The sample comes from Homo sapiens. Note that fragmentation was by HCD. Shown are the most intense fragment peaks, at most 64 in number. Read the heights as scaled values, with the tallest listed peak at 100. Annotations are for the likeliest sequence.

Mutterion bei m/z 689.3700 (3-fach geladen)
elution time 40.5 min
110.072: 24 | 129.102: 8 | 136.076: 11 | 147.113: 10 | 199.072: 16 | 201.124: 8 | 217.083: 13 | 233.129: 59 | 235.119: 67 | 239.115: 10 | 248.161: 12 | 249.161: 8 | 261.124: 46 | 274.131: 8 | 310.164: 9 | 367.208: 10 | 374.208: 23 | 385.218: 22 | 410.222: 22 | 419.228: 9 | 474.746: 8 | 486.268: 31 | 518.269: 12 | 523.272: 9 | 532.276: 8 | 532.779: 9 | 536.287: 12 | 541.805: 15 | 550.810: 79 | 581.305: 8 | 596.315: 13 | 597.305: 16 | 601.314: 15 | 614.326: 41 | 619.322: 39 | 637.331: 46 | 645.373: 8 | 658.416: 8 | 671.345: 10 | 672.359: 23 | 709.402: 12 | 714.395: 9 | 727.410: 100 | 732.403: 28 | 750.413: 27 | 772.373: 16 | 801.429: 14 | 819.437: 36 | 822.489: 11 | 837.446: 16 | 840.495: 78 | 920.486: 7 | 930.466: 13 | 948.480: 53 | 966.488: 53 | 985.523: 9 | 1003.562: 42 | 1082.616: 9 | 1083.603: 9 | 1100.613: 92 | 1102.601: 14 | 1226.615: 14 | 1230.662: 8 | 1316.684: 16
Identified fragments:
110.072,Imm-H
129.102,y(1)-H2O
136.076,Imm-Y
147.113,y(1)
199.072,internal SE-H2O
201.124,internal TV
217.083,internal SE
233.129,internal PY-CO
235.119,b(2)
239.115,internal TH
248.161,y(2)
261.124,internal PY
310.164,b(6)-H2O^2
367.208,y(3)-H2O
374.208,internal PYI
385.218,y(3)
410.222,b(8)-H2O^2
419.228,b(8)^2
474.746,b(9)-H2O^2
486.268,y(4)
518.269,b(5)-H2O
523.272,b(10)-H2O^2
532.276,b(10)^2
532.779,b(10)^2+i
536.287,b(5)
541.805,y(9)-H2O^2
550.810,y(9)^2
596.315,y(5)-H2O
597.305,y(5)-NH3
614.326,y(5)
619.322,b(6)-H2O
637.331,b(6)
709.402,y(6)-H2O
727.410,y(6)
732.403,b(7)-H2O
750.413,b(7)
819.437,b(8)-H2O
822.489,y(7)-H2O
837.446,b(8)
840.495,y(7)
948.480,b(9)-H2O
966.488,b(9)
1003.562,y(8)
1100.613,y(9)
1226.615,b(11)
1316.684,y(11)
Potential peptides:
1. HPTVTTISEPYIIQTHTK	0.99
Mods: none
Calculated monoisotopic mass: 2065.0844 Da
Mass error: +1.8 ppm
Matched intensity: 87%
Cleavages seen: 14 of 17
Protein: Leucine-rich repeat-containing protein 4 (LRRC4, Q9HBW1)
Location: 628-645
Taxon: Homo sapiens
Neutral mass: 2065.088 Da
Order taken from the database: H1-P2, T3-T5